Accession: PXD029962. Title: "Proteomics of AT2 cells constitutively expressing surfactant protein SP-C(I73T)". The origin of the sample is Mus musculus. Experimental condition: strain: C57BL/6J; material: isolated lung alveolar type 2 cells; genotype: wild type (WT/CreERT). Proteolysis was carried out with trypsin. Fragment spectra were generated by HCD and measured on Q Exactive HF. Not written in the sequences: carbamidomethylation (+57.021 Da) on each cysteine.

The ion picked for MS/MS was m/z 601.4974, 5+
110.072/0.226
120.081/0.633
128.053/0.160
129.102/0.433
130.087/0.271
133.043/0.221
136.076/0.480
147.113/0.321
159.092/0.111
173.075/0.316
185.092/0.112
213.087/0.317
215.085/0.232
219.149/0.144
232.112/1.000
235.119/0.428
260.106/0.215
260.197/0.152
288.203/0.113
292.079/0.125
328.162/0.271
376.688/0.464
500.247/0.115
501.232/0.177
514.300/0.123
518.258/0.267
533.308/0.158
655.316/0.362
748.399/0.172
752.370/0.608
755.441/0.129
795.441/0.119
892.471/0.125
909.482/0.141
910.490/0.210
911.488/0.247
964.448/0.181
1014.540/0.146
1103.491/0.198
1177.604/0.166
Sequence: CVIDRVTGLYKDNCVFVPDPHQNEK, 90%
Modified residues: only the fixed ones
Formula: C130H203N37O41S2
Monoisotopic mass: 3002.4379 Da
Error: +4.2 ppm
Backbone bonds with an ion: 8 of 24
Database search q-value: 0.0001
Protein: Calcium-activated chloride channel regulator 1 (Clca1, Q9D7Z6)
Protein's organism: Mus musculus
Order not shown by the fragments: C1-V2, I3-L9, K11-V17, P18-D19, Q22-E24
Peaks accounted for:
232.112: a2
120.081: imm(F)
752.370: y6
136.076: imm(Y)
376.688: y6²⁺
129.102: y1-H2O
235.119: int. PH
655.316: y5
147.113: y1
213.087: int. PD
328.162: y5²⁺
130.087: y1-NH3
518.258: y4
110.072: imm(H)
133.043: a1
260.106: b2
964.448: y8
501.232: y4-NH3
1177.604: b10
1014.540: b9
500.247: y4-H2O
185.092: int. PD-CO